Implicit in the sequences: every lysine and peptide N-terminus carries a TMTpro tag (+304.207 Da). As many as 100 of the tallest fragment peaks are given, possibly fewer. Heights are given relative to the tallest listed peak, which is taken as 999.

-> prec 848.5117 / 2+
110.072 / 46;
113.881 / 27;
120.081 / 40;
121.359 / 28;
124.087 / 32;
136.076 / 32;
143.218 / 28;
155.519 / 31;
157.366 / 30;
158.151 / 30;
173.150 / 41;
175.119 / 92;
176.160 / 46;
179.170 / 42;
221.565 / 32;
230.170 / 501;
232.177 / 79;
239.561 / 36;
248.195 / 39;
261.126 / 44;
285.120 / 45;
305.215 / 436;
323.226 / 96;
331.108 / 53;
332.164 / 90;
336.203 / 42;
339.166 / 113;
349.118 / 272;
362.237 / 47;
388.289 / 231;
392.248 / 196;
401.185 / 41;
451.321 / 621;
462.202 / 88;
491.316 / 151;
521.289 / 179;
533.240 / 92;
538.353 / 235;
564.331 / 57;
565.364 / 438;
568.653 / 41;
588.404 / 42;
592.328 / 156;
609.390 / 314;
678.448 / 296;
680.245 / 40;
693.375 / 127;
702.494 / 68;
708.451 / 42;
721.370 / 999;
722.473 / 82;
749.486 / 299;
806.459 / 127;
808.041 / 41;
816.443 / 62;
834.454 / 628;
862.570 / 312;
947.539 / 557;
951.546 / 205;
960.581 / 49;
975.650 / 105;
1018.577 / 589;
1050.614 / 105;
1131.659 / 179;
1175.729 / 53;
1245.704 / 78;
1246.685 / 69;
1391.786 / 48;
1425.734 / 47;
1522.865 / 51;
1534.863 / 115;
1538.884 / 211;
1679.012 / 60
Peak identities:
- tag ion, 305.22
- b1, 392.25
- y1, 451.32
- b2, 521.29
- a3, 564.33
- y2, 565.36
- b3, 592.33
- y3, 678.45
- a4, 693.38
- b4, 721.37
- y4, 749.49
- a5, 806.46
- b5-H2O, 816.44
- b5, 834.45
- y5, 862.57
- b6, 947.54
- y6, 975.65
- b7, 1018.58
- b8, 1131.66
- y8, 1175.73
- b9, 1245.70
Rank 1: SEAEILAINK
Reliability: 0.99
Monoisotopic mass: 1695.0064 Da
Precursor error: +1.5 ppm
Bonds covered: 9 of 9
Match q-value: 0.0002
Measured neutral mass: 1695.009 Da

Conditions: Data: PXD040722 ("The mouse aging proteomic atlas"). Organism: Mus musculus. Sample conditions: strain: C57BL/6J; genotype: wild type; mixed in run: ages 6, 15, 24 and 30 months. Digestion: trypsin. Tandem mass spectra were obtained on Orbitrap Fusion Lumos.